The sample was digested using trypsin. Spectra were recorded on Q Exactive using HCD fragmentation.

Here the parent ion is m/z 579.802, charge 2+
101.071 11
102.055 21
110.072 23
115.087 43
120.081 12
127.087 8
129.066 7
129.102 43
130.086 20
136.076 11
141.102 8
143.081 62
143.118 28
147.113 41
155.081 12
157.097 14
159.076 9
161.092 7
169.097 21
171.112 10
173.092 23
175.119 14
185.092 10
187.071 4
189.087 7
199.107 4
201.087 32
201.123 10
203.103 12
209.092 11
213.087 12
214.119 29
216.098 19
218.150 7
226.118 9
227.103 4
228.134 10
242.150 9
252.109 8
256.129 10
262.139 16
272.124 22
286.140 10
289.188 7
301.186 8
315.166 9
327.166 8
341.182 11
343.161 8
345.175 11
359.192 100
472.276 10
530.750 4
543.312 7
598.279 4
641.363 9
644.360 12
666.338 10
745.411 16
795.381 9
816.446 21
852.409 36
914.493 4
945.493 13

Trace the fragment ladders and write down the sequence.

The 2+ precursor at m/z 579.802 corresponds to a neutral mass of 1157.589 Da.

y-ion series, C-terminus onward, starting at 19.018 (water plus a proton):
y1 147.113: +128.095 = K
y2 262.139: +115.026 = D
y3 359.192: +97.053 = P
y4 472.276: +113.084 = L/I
y5 543.312: +71.036 = A
y6 644.360: +101.048 = T
y7 745.411: +101.051 = T
y8 816.446: +71.035 = A
y9 945.493: +129.047 = E
Step from the final y ion to the whole peptide (MH+): 213.10 = a gap that fits G + R, or N + V (order open)

For the b series, read from the N-terminus and start from a proton (1.007):
b2 143.081: +142.074 = possibly A + A
b3 214.119: +71.038 = A
b4 343.161: +129.042 = E

Partial sequence: {142.074}AEATTALPDK. Read L as L or I.

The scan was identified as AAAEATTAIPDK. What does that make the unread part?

142.074 = AA (calculated 142.074)
Its calculated mass is 1157.593 Da, and the precursor gives 1157.589.

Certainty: 0.99
Matched peaks:
immonium E	102.055
a(2)	115.087
y(1)-18	129.102
y(1)-17	130.086
b(2)	143.081
y(1)	147.113
AT-18 internal	155.081
AT internal	173.092
PD-28 internal	185.092
AE internal	201.087
TT internal	203.103
PD internal	213.087
b(3)	214.119
y(2)	262.139
AAE internal	272.124
a(4)	315.166
y(3)-18	341.182
b(4)	343.161
ATTA internal	345.175
y(3)	359.192
y(4)	472.276
y(5)	543.312
b(7)-18	598.279
y(6)	644.360
y(7)	745.411
y(8)	816.446
y(9)	945.493